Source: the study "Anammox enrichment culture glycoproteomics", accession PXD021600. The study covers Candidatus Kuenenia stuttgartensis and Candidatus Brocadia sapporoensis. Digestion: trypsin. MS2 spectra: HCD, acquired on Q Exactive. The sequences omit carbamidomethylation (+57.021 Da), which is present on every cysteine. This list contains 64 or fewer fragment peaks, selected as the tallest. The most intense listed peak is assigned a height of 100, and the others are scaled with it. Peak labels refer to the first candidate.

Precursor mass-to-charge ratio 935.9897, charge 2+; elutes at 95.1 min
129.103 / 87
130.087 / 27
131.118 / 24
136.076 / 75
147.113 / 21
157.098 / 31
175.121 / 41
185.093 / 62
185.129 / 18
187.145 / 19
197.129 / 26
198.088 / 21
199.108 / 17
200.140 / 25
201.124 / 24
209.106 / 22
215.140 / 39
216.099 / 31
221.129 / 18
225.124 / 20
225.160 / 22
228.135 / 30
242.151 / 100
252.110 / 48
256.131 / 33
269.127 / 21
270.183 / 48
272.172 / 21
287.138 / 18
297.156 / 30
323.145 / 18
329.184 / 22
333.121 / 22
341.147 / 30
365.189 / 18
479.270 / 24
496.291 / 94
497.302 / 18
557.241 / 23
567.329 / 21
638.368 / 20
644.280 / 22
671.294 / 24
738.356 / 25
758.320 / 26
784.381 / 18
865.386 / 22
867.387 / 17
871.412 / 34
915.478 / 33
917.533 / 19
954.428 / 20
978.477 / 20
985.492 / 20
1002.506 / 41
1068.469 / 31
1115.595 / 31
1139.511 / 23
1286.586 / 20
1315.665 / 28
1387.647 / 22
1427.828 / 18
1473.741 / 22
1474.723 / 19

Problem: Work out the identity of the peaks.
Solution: [(496.291, "y4"), (567.329, "y5 +A"), (638.368, "y6 +A"), (915.478, "y9 +GGY"), (1002.506, "y10 +S"), (1115.595, "y11 +L"), (1315.665, "y13 +AE"), (1473.741, "y15 +SA"), (157.098, "b2 +GV"), (270.183, "b3 +I"), (479.270, "y4-NH3"), (985.492, "y10-NH3"), (129.103, "a2"), (269.127, "QSA-H2O internal"), (287.138, "QSA internal"), (329.184, "IQS internal"), (136.076, "immonium Y")]

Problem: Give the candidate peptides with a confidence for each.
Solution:
#1 GVIQSAAELSGGYAAHNLL (99%)

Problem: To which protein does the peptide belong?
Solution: Nitrite oxidoreductase subunit C (nrxC, Q1PZD4, Kuenenia stuttgartiensis), residues 207 to 225.

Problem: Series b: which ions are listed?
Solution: b2 and b3.

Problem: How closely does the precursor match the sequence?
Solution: The theoretical value, m/z 935.9865, yields a relative error of +3.4 ppm.

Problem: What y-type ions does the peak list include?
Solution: y4, y5, y6, y9, y10, y11, y13 and y15.